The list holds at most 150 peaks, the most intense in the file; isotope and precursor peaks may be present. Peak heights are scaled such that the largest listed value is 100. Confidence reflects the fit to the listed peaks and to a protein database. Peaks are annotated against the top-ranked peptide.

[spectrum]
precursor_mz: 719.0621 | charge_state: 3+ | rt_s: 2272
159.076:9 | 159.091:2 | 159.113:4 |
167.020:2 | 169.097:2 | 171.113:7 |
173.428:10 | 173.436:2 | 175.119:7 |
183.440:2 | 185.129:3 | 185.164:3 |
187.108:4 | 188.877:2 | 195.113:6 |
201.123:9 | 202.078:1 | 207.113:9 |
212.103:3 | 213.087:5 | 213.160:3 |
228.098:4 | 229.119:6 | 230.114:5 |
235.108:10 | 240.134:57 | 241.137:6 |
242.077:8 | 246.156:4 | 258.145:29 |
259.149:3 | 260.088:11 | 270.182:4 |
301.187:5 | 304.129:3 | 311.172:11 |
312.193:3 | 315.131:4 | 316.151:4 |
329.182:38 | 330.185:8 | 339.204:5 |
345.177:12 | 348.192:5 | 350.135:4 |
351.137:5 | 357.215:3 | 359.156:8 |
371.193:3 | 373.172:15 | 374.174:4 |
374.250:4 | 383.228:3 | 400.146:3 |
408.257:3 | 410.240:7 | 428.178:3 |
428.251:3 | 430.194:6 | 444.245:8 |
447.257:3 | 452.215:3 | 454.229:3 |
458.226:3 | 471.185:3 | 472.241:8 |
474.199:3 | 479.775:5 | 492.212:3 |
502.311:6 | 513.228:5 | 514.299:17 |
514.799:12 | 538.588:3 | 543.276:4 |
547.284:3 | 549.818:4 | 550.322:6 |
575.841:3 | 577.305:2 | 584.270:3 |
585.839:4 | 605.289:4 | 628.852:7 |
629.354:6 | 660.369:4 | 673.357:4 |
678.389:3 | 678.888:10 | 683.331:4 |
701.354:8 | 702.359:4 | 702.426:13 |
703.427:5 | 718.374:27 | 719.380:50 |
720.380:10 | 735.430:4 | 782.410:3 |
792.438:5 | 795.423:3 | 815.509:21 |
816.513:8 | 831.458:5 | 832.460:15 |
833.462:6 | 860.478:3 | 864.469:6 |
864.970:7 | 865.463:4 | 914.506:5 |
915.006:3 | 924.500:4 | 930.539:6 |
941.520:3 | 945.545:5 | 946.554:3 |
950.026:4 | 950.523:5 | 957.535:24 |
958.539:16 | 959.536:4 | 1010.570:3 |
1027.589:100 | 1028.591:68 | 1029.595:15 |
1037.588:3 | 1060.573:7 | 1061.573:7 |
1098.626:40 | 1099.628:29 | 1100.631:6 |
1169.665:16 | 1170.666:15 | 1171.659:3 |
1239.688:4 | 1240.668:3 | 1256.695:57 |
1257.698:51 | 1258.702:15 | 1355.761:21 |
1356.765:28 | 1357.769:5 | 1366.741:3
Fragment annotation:
159.076	b2
159.113	int(SV-CO)
169.097	int(AP)
171.113	int(VA)
175.119	y1
185.164	int(IV-CO)
187.108	int(SV)
201.123	int(IS)
212.103	int(SAA-H2O)
213.087	int(PD)
213.160	int(IV)
229.119	int(DI)
230.114	int(SAA)
240.134	b3-H2O
241.137	b3-H2O iso1
242.077	int(GSD-H2O)
246.156	y2
258.145	b3
259.149	b3 iso1
260.088	int(GSD)
270.182	int(VAV)
301.187	a4
311.172	b4-H2O
316.151	int(SDI)
329.182	b4
330.185	b4 iso1
357.215	int(SVAV)
359.156	int(VGSD)
373.172	int(GSDI)
374.174	int(GSDI) iso1
374.250	y3
408.257	y7^2
410.240	b5-H2O
428.251	b5
502.311	y4
514.299	y9^2
514.799	y9^2 iso1
549.818	y10^2
628.852	y12^2
629.354	y12^2 iso1
678.389	y13^2
702.426	y6
703.427	y6 iso1
782.410	b9-H2O
792.438	y15^2
815.509	y7
816.513	y7 iso1
864.469	y17^2
864.970	y17^2 iso1
930.539	y8
1010.570	y9-NH3
1027.589	y9
1028.591	y9 iso1
1029.595	y9 iso2
1098.626	y10
1099.628	y10 iso1
1100.631	y10 iso2
1169.665	y11
1170.666	y11 iso1
1171.659	y11 iso2
1256.695	y12
1257.698	y12 iso1
1258.702	y12 iso2
1355.761	y13
1356.765	y13 iso1
1357.769	y13 iso2
Match: ASVAVGSDIVSAAPDISLQKAR (confidence 0.99)
Modified residues: none
Formula: C92H159N27O32
Precursor error: +0.0 ppm
Intensity explained: 66%
Backbone bonds with an ion: 17 of 21
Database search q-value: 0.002
Source protein: Glutaredoxin-dependent peroxiredoxin (BVRB_5g123970, A0A0J8B8Y7)
Position in protein: 29-50
Residues whose order the peaks leave open: A1-S2, G6-S7, D8-I9, S17-L18

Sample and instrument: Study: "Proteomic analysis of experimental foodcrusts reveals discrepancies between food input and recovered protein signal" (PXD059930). The digestion used trypsin. Acquired on Orbitrap Fusion with HCD.